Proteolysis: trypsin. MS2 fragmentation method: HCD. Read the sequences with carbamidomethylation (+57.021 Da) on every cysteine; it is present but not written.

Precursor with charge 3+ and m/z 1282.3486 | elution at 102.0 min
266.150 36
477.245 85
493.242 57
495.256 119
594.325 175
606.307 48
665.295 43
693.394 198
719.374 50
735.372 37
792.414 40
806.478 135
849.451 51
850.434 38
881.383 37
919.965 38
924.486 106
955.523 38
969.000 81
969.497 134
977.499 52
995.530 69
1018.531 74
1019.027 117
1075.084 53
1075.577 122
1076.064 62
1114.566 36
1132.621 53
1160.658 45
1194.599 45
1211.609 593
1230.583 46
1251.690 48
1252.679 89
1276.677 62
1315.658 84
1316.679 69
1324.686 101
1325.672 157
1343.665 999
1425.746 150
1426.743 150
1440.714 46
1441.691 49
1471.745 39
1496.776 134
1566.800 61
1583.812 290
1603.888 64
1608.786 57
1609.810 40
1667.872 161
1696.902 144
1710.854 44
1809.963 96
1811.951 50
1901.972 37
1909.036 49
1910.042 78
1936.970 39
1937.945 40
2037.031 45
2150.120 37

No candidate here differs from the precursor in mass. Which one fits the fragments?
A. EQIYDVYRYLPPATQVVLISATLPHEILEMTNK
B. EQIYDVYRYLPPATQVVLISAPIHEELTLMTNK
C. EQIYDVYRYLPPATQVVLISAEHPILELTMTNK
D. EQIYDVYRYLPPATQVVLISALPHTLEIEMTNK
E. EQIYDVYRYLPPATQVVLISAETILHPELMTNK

EQIYDVYRYLPPATQVVLISATLPHEILEMTNK, choice A.

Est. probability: 99%
Fragment matches: int(PPA) at 266.150; int(LPHE) at 477.245; y4 at 493.242; int(PPATQ) at 495.256; int(PPATQV) at 594.325; y10(2+) at 606.307; int(PHEILE) at 719.374; y6 at 735.372; y14(2+) at 792.414; b16(2+) at 969.000; b16(2+) iso1 at 969.497; y8 at 977.499; b17(2+) at 1018.531; b17(2+) iso1 at 1019.027; b18(2+) at 1075.084; b18(2+) iso1 at 1075.577; y9 at 1114.566; y10-NH3 at 1194.599; y10 at 1211.609; b9 at 1230.583; y23(2+) at 1251.690; b22-NH3(2+) at 1252.679; precursor-NH3(3+) at 1276.677; y11 at 1324.686; b10-H2O at 1325.672; b10 at 1343.665; y12 at 1425.746; y12 iso1 at 1426.743; b11 at 1440.714; y13 at 1496.776; y14-NH3 at 1566.800; y14 at 1583.812; b28-NH3(2+) at 1603.888; b13 at 1608.786; b29-H2O(2+) at 1667.872; y15 at 1696.902; y16 at 1809.963; y17 at 1909.036; y17 iso1 at 1910.042; b16 at 1936.970